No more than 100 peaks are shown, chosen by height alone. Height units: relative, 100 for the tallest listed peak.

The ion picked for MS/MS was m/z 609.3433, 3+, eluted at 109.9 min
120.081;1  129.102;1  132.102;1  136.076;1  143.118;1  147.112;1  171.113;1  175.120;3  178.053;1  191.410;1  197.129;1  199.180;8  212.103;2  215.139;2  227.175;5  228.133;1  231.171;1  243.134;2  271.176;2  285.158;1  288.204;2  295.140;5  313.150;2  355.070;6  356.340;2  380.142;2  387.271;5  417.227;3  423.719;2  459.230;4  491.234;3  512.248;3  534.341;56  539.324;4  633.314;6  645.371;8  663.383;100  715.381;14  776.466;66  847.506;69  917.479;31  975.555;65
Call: LLGGPTPNTGAALEFVLR
Conf.: 99%
Molecular formula: C83H136N22O24 | Calculated monoisotopic mass: 1825.0098 Da | Precursor error: -0.9 ppm | Matched intensity: 84% | Backbone bonds with an ion: 10 of 17 | Protein: Collagen alpha-3(VI) chain (COL6A3, P12111) | Species: Homo sapiens | Precursor neutral mass: 1825.008 Da | Cleavage: one end was not made by the enzyme
Peaks accounted for:
imm. F	120.08
LG-CO internal	143.12
LG internal	171.11
y1	175.12
a2	199.18
PN internal	212.10
LE-CO internal	215.14
b2	227.18
LGG internal	228.13
LE internal	243.13
y2-NH3	271.18
y2	288.20
TPN-H2O internal	295.14
TPN internal	313.15
y3	387.27
PNTGAA internal	512.25
y4	534.34
b6	539.32
y5-H2O	645.37
y5	663.38
y6	776.47
y7	847.51
y9	975.56

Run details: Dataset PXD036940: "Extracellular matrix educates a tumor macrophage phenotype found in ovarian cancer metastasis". Source organism: Homo sapiens. Recorded for this sample: clinical group: ovarian cancer metastasis; extract: ECM enrichment, urea solubilization, trypsin digest. Peptides were produced with trypsin as the protease. Note that the instrument was Q Exactive.